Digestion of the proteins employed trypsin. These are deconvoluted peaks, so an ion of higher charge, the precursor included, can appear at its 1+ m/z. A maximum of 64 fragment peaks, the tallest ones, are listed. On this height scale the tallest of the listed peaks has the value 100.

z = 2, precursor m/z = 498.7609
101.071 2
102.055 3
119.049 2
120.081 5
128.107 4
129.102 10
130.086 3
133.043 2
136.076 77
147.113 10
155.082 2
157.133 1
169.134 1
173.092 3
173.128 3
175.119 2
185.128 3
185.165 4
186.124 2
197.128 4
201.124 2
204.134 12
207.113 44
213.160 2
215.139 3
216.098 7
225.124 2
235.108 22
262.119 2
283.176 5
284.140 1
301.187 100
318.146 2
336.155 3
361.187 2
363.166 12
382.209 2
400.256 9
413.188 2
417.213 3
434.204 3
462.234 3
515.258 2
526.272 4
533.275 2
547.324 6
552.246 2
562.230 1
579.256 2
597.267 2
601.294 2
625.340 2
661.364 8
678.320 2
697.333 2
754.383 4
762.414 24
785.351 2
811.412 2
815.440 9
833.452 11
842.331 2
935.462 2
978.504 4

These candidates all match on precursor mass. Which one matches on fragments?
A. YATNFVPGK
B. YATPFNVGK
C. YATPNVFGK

A fits best.

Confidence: 99%
Annotation:
y3+: 301.187
immonium Y: 136.076
a2+: 207.113
y7+: 762.414
b2+: 235.108
internal TNF: 363.166
y2+: 204.134
y8+: 833.452
y1-H2O+: 129.102
y1+: 147.113
y8-H2O+: 815.440
y4+: 400.256
y6+: 661.364
internal TN: 216.098
y5+: 547.324
immonium F: 120.081
y3-H2O+: 283.176
internal VP: 197.128
y1-NH3+: 130.086
internal AT: 173.092
internal ATNF: 434.204
internal TNFV: 462.234
b3+: 336.155
b6-H2O+: 678.320
internal PG: 155.082
internal NFV: 361.187
internal NF: 262.119
y2-H2O+: 186.124
b3-H2O+: 318.146
b5-H2O+: 579.256
b5+: 597.267
internal VP-CO: 169.134